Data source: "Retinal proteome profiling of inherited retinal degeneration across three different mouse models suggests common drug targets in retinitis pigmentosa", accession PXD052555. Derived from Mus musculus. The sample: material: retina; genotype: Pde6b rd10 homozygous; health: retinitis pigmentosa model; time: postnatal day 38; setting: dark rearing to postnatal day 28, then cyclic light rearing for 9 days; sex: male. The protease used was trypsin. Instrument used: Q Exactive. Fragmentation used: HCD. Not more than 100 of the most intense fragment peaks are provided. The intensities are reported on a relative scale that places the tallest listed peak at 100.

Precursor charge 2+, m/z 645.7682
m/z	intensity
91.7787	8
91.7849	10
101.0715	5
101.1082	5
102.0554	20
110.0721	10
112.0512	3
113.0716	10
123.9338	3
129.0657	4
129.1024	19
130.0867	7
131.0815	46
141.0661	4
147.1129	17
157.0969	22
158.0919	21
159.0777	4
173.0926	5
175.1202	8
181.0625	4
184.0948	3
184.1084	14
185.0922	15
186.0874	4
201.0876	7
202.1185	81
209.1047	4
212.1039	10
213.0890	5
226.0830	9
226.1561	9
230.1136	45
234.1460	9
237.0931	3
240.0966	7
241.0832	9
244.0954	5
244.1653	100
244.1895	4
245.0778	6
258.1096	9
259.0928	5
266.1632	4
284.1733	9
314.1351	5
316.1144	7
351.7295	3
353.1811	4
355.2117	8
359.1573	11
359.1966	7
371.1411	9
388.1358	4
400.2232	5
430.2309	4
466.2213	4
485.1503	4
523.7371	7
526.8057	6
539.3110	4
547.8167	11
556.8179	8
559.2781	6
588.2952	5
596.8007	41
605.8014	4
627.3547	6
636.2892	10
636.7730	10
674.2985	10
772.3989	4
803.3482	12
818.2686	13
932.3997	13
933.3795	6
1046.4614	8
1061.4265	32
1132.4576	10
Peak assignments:
  244.1653 y2
  202.1185 a2
  131.0815 a1
  230.1136 b2
  1061.4265 y9
  102.0554 immonium E
  129.1024 y1-H2O
  147.1129 y1
  185.0922 int DP-CO
  932.3997 y8
  803.3482 y7
  359.1573 b3
  674.2985 y6
  212.1039 b2-H2O
  1132.4576 y10
  636.7730 precursor-H2O 2+
  226.1561 y2-H2O
  241.0832 int EE-H2O
  201.0876 int AE
  359.1966 y3
  316.1144 int DEA
  130.0867 y1-NH3
  559.2781 y5
  245.0778 int ED
  213.0890 int DP
  259.0928 int EE
  101.1082 immonium K
  173.0926 int AE-CO
  430.2309 y4
  388.1358 int EEE
  159.0777 b1
Matches: {"[+57.0215]-TAEEEDEADPK": "80%"}